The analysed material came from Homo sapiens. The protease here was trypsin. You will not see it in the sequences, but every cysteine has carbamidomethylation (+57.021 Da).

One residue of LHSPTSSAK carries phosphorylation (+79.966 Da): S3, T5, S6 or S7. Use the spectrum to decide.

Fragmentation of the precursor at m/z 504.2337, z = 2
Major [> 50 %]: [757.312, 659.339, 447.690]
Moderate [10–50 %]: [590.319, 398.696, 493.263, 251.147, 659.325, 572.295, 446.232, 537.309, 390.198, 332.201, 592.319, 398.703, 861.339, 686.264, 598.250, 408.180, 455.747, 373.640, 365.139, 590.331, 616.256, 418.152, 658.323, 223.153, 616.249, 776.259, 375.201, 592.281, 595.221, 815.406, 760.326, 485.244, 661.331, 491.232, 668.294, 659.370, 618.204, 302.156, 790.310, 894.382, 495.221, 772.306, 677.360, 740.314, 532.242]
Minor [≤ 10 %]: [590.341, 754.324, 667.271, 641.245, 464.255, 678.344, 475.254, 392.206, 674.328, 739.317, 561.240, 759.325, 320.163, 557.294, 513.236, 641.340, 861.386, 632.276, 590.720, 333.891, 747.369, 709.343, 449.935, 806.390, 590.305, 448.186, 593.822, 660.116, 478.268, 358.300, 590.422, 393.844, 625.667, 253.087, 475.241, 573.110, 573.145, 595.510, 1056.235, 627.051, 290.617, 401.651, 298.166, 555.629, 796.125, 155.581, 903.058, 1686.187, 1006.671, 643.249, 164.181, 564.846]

Compatible with b3 at 418.152, y5 at 493.263 and y6 at 590.319: S3. Not compatible: T5. A fit to b3 at 418.152, y5 at 493.263 and y6 at 590.319 is obtained with S3 and not with S6. A fit to b3 at 418.152, y5 at 493.263 and y6 at 590.319 is obtained with S3 and not with S7. The modified site is S3, giving LHS(ph)PTSSAK.

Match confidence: 0.99
Ion assignments:
mz,ion
493.263,y5
590.319,y6
757.312,y7
894.382,y8
447.690,y8^2+
251.147,b2
418.152,b3
616.249,b5
790.310,b7
861.339,b8
475.254,y5-H2O
572.295,y6-H2O
659.339,y7-H3PO4
398.703,y8-H3PO4^2+
598.250,b5-H2O
772.306,b7-H2O
223.153,a2
495.221,parent-H2O^2+